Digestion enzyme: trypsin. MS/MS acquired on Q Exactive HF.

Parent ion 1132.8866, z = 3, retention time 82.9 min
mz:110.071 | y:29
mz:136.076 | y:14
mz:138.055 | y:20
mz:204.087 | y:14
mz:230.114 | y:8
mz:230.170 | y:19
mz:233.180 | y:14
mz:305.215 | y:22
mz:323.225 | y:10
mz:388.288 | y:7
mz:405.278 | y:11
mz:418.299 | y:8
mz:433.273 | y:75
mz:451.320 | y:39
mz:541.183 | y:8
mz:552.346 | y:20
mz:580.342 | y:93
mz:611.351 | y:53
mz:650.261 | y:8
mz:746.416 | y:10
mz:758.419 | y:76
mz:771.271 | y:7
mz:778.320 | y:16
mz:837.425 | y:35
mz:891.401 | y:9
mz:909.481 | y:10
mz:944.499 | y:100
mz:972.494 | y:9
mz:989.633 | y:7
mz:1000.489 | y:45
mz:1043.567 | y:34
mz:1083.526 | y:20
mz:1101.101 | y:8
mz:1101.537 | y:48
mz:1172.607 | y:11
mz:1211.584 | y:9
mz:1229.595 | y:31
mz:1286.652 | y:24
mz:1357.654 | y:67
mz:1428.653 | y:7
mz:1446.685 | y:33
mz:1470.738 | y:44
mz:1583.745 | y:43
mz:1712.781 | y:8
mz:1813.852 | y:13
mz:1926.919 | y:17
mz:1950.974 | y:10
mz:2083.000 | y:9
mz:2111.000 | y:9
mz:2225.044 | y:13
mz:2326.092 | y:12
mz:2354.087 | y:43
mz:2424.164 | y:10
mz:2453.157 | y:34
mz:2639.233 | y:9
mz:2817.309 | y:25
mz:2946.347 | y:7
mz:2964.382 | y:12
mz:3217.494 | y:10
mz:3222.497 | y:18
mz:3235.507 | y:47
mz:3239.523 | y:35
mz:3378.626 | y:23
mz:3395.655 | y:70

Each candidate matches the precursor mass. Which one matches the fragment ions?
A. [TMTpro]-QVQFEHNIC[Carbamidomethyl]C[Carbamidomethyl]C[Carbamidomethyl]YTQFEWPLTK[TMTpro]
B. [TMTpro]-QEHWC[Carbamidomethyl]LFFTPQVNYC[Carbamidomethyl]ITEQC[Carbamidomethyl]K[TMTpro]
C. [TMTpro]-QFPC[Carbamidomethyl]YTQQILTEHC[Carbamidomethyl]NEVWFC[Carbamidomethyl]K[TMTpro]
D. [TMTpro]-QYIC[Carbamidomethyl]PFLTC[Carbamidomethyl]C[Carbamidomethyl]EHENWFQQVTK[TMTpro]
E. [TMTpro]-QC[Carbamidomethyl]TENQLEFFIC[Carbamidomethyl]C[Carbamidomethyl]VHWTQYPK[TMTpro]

Option C: [TMTpro]-QFPC[Carbamidomethyl]YTQQILTEHC[Carbamidomethyl]NEVWFC[Carbamidomethyl]K[TMTpro]. Counting the matched b and y ions gives 4 for A, 5 for B, 28 for C, 4 for D and 4 for E.

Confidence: firm
Ion assignments:
110.071	imm(H)
136.076	imm(Y)
230.114	TQ internal
305.215	cleaved tag
405.278	a1
433.273	b1
451.320	y1
541.183	EHC[Carbamidomethyl]N internal
552.346	a2
580.342	b2
611.351	y2
650.261	PC[Carbamidomethyl]YTQ internal
758.419	y3
778.320	PC[Carbamidomethyl]YTQQ internal
837.425	b4
944.499	y4
972.494	a5
1000.489	b5
1043.567	y5
1083.526	b6-H2O
1101.537	b6
1172.607	y6
1211.584	b7-H2O
1229.595	b7
1286.652	y7
1357.654	b8
1446.685	y8
1470.738	b9
1583.745	y9
1712.781	y10
1926.919	y12
1950.974	b13
2083.000	a14
2111.000	b14
2225.044	b15
2326.092	a16
2354.087	b16
2453.157	b17
2639.233	b18
2817.309	y19
2946.347	b20
2964.382	y20